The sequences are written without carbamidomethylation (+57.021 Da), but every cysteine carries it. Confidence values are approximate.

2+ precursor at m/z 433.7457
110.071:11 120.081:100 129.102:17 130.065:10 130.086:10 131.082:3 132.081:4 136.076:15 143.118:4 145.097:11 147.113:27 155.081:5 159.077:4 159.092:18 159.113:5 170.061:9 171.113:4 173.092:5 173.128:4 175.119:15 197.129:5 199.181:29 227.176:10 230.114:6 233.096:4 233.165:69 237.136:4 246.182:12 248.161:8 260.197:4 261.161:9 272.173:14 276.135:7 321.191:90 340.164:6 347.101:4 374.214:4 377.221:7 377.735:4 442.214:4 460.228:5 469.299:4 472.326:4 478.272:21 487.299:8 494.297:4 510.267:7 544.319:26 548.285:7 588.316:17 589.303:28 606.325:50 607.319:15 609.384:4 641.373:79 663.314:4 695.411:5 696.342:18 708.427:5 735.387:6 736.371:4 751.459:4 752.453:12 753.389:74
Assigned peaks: 147.113 = y1 | 246.182 = y2 | 377.221 = y3 | 478.272 = y4 | 606.325 = y5 | 753.389 = y6 | 261.161 = b2 | 129.102 = y1-H2O | 130.086 = y1-NH3 | 588.316 = y5-H2O | 589.303 = y5-NH3 | 735.387 = y6-H2O | 736.371 = y6-NH3 | 233.165 = a2 | 230.114 = int QT | 233.096 = int TM | 276.135 = int FQ | 120.081 = Imm-F
Sequence: LFQTMVK
Match probability: 99%
Modified residues: none | Molecular formula: C40H67N9O10S | Error: +4.2 ppm | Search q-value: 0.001 | Protein: Plasminogen activator inhibitor 1 (Serpine1, P22777) | Location: 139-145 | Precursor neutral mass: 865.477 Da

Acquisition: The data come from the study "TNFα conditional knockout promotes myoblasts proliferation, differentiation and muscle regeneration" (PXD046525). The sample was sourced from Mus musculus. Sample details: material: primary myoblasts; genotype: floxed control (Tnf flox); time: 2 days differentiation; extract: cytoplasmic protein fraction. Proteolysis: trypsin. Precursors were fragmented using HCD; instrument: Orbitrap Exploris 480.